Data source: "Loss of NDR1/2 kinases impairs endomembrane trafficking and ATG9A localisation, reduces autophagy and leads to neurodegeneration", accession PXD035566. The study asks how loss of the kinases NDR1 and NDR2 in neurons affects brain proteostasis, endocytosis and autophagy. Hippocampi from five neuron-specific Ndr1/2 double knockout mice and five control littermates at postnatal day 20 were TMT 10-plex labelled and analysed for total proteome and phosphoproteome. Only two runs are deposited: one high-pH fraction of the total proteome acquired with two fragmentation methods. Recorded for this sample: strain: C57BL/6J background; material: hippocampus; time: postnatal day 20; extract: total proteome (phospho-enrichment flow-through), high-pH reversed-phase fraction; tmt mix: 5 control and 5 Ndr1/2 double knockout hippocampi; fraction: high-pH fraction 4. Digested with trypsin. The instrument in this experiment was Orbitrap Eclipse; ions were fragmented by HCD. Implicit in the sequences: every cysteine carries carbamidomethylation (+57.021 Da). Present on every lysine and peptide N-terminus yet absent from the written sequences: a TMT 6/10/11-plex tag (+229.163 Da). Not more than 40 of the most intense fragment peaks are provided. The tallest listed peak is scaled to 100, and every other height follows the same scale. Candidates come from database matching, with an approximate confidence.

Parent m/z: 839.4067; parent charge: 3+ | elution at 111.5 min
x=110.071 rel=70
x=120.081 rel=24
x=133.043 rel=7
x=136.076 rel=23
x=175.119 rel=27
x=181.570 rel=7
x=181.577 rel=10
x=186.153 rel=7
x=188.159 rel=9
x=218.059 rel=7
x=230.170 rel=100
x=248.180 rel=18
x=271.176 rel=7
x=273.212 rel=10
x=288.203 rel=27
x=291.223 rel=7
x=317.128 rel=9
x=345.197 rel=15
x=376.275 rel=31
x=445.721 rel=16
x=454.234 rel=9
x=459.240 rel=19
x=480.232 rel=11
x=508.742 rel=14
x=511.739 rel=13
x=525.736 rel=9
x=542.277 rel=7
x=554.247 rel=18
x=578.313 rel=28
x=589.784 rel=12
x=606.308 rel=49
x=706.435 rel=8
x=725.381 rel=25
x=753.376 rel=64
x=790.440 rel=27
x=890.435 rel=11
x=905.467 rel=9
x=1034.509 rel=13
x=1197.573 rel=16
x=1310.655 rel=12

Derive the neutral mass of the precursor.
2515.198 Da, where the mass equals 3 times (m/z − 1.00728).

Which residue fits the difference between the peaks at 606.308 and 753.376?
The gap is 147.068, which matches phenylalanine (F), residue mass 147.068.

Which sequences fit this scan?
DNFFHCGVLYEDSLSSQIR
Confidence: 0.99

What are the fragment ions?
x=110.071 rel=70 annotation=Imm-H
x=120.081 rel=24 annotation=Imm-F
x=133.043 rel=7 annotation=Imm-C(cam)
x=136.076 rel=23 annotation=Imm-Y
x=175.119 rel=27 annotation=y1
x=181.570 rel=7 annotation=unassigned
x=181.577 rel=10 annotation=unassigned
x=186.153 rel=7 annotation=unassigned
x=188.159 rel=9 annotation=unassigned
x=218.059 rel=7 annotation=internal-CG
x=230.170 rel=100 annotation=tag ion
x=248.180 rel=18 annotation=unassigned
x=271.176 rel=7 annotation=y2-17
x=273.212 rel=10 annotation=unassigned
x=288.203 rel=27 annotation=y2
x=291.223 rel=7 annotation=unassigned
x=317.128 rel=9 annotation=internal-CGV
x=345.197 rel=15 annotation=b1
x=376.275 rel=31 annotation=unassigned
x=445.721 rel=16 annotation=b5(2+)
x=454.234 rel=9 annotation=unassigned
x=459.240 rel=19 annotation=b2
x=480.232 rel=11 annotation=unassigned
x=508.742 rel=14 annotation=unassigned
x=511.739 rel=13 annotation=unassigned
x=525.736 rel=9 annotation=b6(2+)
x=542.277 rel=7 annotation=unassigned
x=554.247 rel=18 annotation=b7(2+)
x=578.313 rel=28 annotation=a3
x=589.784 rel=12 annotation=unassigned
x=606.308 rel=49 annotation=b3
x=706.435 rel=8 annotation=unassigned
x=725.381 rel=25 annotation=a4
x=753.376 rel=64 annotation=b4
x=790.440 rel=27 annotation=y7
x=890.435 rel=11 annotation=b5
x=905.467 rel=9 annotation=y8
x=1034.509 rel=13 annotation=y9
x=1197.573 rel=16 annotation=y10
x=1310.655 rel=12 annotation=y11

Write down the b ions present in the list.
b1, b2, b3, b4, b5, b6 and b7.

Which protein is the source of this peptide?
Integral membrane protein 2C (Itm2c, Q91VK4), residues 93 to 111.

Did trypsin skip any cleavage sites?
Missed cleavages: none.

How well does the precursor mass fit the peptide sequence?
With a calculated m/z of 839.4074, the error comes to -0.9 ppm.